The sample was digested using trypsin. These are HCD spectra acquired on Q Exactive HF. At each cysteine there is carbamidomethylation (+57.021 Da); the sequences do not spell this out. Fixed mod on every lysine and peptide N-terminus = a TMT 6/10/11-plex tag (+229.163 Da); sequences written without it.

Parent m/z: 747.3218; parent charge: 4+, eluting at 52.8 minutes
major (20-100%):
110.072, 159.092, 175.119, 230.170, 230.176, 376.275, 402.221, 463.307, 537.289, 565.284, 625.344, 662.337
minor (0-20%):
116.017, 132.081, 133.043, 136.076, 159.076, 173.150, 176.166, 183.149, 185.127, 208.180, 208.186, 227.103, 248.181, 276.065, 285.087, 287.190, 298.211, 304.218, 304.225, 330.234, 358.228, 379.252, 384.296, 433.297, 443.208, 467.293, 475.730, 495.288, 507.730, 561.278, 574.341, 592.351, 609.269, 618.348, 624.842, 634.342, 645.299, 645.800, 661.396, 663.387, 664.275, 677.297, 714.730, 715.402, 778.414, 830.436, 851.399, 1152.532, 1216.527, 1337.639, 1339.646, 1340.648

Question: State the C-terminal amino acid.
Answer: Lysine, symbol K.

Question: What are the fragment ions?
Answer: {"H immonium": 110.072, "C(cam) immonium": 133.043, "Y immonium": 136.076, "W immonium": 159.092, "whole tag": 230.170, "a1": 330.234, "b1": 358.228, "y1": 376.275, "b5(2+)": 443.208, "y2": 463.307, "a2": 467.293, "b2": 495.288, "b6(2+)": 507.730, "y3-H2O": 574.341, "y3": 592.351, "y4": 663.387, "b9(2+)": 677.297, "y5": 778.414, "b8-CH4SO": 1152.532, "b8": 1216.527}

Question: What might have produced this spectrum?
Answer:
1. QHM(+15.99)ENEMAHYACDCWDAESK, probability 0.98

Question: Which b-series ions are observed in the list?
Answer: b1, b2, b5, b6, b8 and b9.